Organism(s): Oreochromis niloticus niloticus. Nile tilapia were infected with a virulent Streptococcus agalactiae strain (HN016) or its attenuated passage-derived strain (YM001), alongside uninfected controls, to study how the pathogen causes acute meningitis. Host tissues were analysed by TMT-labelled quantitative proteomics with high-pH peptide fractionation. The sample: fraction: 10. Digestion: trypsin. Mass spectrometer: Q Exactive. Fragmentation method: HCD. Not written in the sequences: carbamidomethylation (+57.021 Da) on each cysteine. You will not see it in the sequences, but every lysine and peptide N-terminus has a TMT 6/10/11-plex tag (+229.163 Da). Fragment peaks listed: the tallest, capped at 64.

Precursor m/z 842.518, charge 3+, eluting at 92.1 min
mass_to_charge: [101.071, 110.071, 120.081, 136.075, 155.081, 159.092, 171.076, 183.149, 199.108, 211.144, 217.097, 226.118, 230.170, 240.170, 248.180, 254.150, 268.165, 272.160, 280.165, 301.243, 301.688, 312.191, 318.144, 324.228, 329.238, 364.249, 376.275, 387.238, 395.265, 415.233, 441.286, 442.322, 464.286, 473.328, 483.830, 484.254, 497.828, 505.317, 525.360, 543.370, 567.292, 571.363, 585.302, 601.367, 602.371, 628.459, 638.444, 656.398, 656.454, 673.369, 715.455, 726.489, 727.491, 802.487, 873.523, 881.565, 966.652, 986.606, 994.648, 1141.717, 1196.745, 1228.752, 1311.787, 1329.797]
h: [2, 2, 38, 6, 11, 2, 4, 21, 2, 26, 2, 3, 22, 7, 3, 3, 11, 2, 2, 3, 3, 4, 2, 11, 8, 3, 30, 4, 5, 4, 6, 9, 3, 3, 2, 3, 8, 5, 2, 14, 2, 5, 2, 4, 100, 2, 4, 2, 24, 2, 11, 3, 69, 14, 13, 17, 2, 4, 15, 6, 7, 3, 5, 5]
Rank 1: VITIAPGLFSTPLLASLPEK
Confidence in the match: very strong
Formula: C114[13C]8H203N23[15N]2O31
Calculated monoisotopic mass: 2524.5286 Da
Share of listed intensity explained: 86%
Protein match: 3-hydroxyacyl-CoA dehydrogenase type-2 (HSD17B10, A0A669B5T4)
Residues: 192-211
Species: Oreochromis niloticus
Observed mass: 2524.532 Da
Stretches of unproven order: P6-G7, P12-L13
Peak identities: immonium F at 120.081, internal-PG at 155.081, internal-PL-CO at 183.149, internal-TP at 199.108, internal-PL at 211.144, internal-APG at 226.118, intact tag at 230.170, internal-LAS-H2O at 254.150, internal-PGL at 268.165, internal-LAS at 272.160, a1 at 301.243, y3 2+ at 301.688, internal-TPL at 312.191, internal-PLL at 324.228, b1 at 329.238, y1 at 376.275, internal-PLLA at 395.265, internal-PGLF at 415.233, b2 at 442.322, y2 at 505.317, b3-H2O at 525.360, b3 at 543.370, y3 at 602.371, a4 at 628.459, b4-H2O at 638.444, b4 at 656.454, y4 at 715.455, b5 at 727.491, y5 at 802.487, y6 at 873.523, b7 at 881.565, a8 at 966.652, y7 at 986.606, b8 at 994.648, b9 at 1141.717, y9 at 1196.745, b10 at 1228.752, b11-H2O at 1311.787, b11 at 1329.797